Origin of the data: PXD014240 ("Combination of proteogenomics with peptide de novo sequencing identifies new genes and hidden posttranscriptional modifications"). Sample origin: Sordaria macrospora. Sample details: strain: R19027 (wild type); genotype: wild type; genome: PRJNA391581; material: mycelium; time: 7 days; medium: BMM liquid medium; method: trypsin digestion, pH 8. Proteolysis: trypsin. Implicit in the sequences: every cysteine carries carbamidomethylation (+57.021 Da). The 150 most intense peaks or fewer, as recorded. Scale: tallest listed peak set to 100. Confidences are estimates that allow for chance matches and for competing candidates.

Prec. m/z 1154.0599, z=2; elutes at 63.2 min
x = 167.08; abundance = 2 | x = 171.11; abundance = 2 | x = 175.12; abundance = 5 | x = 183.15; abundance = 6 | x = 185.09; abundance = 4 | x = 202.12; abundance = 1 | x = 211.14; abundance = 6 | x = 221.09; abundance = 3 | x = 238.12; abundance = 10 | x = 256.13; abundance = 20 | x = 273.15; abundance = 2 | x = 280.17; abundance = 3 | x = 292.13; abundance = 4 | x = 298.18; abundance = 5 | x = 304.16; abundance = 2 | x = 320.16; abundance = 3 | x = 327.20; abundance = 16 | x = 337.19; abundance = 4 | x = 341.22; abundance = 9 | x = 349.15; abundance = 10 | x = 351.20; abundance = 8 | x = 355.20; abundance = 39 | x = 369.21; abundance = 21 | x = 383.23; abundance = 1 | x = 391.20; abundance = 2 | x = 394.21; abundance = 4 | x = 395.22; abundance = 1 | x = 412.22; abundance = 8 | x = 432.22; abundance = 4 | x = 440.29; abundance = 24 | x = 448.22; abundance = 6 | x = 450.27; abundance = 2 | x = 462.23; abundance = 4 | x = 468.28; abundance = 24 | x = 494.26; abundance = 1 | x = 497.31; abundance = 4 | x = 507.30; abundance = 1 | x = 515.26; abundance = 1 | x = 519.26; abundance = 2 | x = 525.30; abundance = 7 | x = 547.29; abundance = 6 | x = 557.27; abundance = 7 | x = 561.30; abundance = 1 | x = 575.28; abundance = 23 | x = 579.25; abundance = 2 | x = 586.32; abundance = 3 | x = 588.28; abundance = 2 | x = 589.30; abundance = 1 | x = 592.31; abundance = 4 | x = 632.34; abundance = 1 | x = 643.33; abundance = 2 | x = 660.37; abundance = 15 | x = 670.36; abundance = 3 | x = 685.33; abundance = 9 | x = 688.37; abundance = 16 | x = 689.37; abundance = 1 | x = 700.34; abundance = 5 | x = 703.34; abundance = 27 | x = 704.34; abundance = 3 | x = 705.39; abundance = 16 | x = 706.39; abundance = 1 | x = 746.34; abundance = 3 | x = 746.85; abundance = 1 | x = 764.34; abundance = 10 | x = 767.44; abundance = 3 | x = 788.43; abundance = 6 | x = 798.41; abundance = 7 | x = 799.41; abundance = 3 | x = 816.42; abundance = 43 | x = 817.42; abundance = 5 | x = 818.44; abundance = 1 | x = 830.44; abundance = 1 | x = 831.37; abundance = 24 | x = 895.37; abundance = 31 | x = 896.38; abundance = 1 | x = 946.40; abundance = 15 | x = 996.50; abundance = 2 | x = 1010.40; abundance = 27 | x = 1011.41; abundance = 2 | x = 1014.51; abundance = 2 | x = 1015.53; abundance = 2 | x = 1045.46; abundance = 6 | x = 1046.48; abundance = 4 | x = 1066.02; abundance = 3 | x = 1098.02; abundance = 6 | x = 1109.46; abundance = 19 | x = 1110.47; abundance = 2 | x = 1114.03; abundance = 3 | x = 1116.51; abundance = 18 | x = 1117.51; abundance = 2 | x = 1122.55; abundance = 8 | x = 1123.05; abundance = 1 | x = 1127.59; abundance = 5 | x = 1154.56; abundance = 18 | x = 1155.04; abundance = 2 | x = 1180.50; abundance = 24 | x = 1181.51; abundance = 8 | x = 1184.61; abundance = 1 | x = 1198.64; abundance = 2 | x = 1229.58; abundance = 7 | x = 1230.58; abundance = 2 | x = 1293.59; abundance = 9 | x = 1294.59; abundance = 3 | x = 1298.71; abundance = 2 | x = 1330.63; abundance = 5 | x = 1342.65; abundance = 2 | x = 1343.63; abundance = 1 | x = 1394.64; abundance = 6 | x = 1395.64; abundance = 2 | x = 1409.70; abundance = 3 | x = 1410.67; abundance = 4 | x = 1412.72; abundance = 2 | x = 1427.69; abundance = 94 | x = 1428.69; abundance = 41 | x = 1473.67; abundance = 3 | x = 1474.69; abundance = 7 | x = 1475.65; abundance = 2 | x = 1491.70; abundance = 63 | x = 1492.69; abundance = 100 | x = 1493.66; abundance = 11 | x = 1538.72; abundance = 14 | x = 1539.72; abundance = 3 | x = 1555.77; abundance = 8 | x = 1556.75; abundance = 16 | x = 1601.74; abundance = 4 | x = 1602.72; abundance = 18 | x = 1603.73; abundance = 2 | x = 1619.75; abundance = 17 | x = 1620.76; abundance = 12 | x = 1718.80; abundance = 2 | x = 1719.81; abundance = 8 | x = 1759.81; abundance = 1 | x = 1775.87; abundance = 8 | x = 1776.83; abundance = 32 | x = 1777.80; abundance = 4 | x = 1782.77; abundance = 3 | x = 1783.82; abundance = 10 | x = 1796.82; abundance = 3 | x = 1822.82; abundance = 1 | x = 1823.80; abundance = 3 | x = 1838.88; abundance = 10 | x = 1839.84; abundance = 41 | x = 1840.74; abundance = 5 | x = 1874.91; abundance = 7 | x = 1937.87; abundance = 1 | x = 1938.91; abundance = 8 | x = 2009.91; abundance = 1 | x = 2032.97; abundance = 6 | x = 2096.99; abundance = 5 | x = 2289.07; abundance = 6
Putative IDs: {"IPSAVGYQPTLAVDMGQM[Oxidation]QER": "98%"}
PTMs: oxidation on M18; Molecular formula: C98H159N27O33S2; Precursor mass error: +0.8 ppm; Cleavages seen: 18 of 20; From protein: ATP synthase subunit beta (SMACR_04164, A0A8S8ZKG8); Taxon: Sordaria macrospora; Neutral mass: 2306.105 Da; Order taken from the database: I1-P2, G16-Q17
Peak annotations: 175.12 -> y1, 183.15 -> a2, 211.14 -> b2, 238.12 -> internal PSA-H2O, 256.13 -> internal PSA, 280.17 -> b3-H2O, 298.18 -> b3, 304.16 -> y2, 320.16 -> internal VGY, 341.22 -> a4, 349.15 -> internal GYQ, 351.20 -> b4-H2O, 355.20 -> internal PSAV, 369.21 -> b4, 383.23 -> internal PTLA, 391.20 -> internal AVGY, 412.22 -> internal PSAVG, 432.22 -> y3, 440.29 -> a5, 448.22 -> internal VGYQ, 450.27 -> b5-H2O, 468.28 -> b5, 497.31 -> a6, 507.30 -> b6-H2O, 515.26 -> y4-CH4SO, 525.30 -> b6, 575.28 -> internal PSAVGY, 579.25 -> y4, 660.37 -> a7, 670.36 -> b7-H2O, 688.37 -> b7, 689.37 -> b7 13C, 700.34 -> y6-CH4SO, 746.34 -> y13++, 764.34 -> y6, 788.43 -> a8, 798.41 -> b8-H2O, 799.41 -> b8-H2O 13C, 816.42 -> b8, 817.42 -> b8 13C, 831.37 -> y7-CH4SO, 895.37 -> y7, 896.38 -> y7 13C, 946.40 -> y8-CH4SO, 996.50 -> b10-H2O, 1010.40 -> y8, 1011.41 -> y8 13C, 1109.46 -> y9, 1110.47 -> y9 13C, 1116.51 -> y10-CH4SO, 1117.51 -> y10-CH4SO 13C, 1127.59 -> b11, 1180.50 -> y10, 1181.51 -> y10 13C, 1198.64 -> b12, 1293.59 -> y11, 1294.59 -> y11 13C, 1394.64 -> y12, 1395.64 -> y12 13C, 1427.69 -> y13-CH4SO, 1428.69 -> y13-CH4SO 13C, 1473.67 -> y13-H2O, 1474.69 -> y13-NH3, 1491.70 -> y13, 1492.69 -> y13 13C, 1601.74 -> y14-H2O, 1602.72 -> y14-NH3, 1603.73 -> y14-NH3 13C, 1619.75 -> y14, 1620.76 -> y14 13C, 1822.82 -> y16-NH3, 1839.84 -> y16, 1874.91 -> y17-CH4SO, 1938.91 -> y17, 2032.97 -> y19-CH4SO, 2096.99 -> y19